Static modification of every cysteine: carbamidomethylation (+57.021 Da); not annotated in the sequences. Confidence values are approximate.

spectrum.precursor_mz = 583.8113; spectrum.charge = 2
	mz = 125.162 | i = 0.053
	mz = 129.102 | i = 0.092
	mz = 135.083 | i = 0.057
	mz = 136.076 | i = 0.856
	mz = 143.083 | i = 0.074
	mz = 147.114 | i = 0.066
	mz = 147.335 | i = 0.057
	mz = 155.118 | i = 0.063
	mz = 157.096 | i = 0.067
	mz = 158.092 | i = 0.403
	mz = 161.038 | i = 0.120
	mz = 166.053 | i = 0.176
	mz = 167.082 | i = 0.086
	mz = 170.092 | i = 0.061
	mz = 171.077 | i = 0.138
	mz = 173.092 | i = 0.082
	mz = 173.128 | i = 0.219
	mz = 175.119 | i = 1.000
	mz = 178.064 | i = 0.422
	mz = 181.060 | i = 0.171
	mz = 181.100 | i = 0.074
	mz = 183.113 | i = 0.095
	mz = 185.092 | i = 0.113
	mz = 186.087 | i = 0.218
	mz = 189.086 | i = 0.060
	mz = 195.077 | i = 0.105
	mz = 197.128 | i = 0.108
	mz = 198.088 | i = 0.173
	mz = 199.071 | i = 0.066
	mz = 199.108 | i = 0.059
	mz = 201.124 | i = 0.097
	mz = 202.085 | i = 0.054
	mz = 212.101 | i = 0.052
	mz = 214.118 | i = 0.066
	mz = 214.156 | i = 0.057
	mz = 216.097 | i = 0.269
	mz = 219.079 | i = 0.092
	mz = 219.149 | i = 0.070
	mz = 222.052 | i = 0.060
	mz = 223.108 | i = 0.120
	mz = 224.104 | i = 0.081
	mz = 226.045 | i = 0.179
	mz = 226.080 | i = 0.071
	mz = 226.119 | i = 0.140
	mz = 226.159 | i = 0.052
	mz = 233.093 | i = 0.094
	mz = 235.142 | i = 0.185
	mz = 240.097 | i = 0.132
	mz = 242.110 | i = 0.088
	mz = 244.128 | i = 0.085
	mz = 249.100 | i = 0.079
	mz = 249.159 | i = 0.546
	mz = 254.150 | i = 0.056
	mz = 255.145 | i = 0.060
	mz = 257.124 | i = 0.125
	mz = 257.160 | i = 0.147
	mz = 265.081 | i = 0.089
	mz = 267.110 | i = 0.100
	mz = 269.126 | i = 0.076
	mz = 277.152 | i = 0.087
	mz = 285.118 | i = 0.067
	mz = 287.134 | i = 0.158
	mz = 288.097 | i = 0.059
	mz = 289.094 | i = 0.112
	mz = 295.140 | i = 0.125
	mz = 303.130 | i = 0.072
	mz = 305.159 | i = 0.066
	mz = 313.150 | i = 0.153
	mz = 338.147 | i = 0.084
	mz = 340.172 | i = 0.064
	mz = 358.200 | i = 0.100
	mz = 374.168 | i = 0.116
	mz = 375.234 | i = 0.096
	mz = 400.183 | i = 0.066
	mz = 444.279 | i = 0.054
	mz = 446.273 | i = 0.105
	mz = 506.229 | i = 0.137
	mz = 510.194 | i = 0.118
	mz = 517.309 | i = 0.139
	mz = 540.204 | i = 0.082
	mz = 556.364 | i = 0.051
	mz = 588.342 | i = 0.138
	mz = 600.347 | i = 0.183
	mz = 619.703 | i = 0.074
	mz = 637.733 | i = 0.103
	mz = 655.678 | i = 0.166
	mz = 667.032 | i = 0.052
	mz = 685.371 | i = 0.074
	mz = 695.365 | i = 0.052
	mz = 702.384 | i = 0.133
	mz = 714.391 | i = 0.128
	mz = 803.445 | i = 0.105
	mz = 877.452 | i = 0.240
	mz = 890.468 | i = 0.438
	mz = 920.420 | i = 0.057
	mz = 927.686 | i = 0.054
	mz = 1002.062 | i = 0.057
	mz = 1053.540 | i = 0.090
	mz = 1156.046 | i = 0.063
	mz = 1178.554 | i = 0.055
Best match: IYSTNAAATVR
Chance of being right: 0.99
PTMs: none | Elemental formula: C50H83N15O17 | Precursor error: -0.9 ppm | Explained intensity: 40% | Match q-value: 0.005 | Protein match: Large subunit ribosomal protein L37Ae (MGAL_10B028902, A0A8B6EP29) | Observed mass: 1165.608 Da | Specificity: one end was not made by the enzyme
Interpreted peaks: Y immonium (136.076); y1-NH3+ (158.092); y1+ (175.119); int AAA (214.118); int AAT-H2O (226.119); int AAT (244.128); a2+ (249.159); int NAA (257.124); y2-NH3+ (257.160); int TNA-H2O (269.126); b2+ (277.152); int STN-H2O (285.118); int TNA (287.134); int STN (303.130); int STNA (374.168); y3+ (375.234); y4+ (446.273); y5+ (517.309); y6+ (588.342); y7-NH3+ (685.371); y7+ (702.384); y8+ (803.445); y9+ (890.468); y10+ (1053.540)

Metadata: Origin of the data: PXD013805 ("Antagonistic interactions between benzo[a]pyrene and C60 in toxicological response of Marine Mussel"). The analysed material came from Mytilus galloprovincialis. Digestive gland homogenised in RIPA buffer; 100 µg protein digested by FASP with trypsin, STAGE-tip cleanup; nano RSLC separation, positive ESI on Orbitrap Velos Pro, data-dependent top-10 CID, label-free. Sample details: material: digestive gland. Cleavage enzyme: trypsin. MS instrument: LTQ Orbitrap Velos.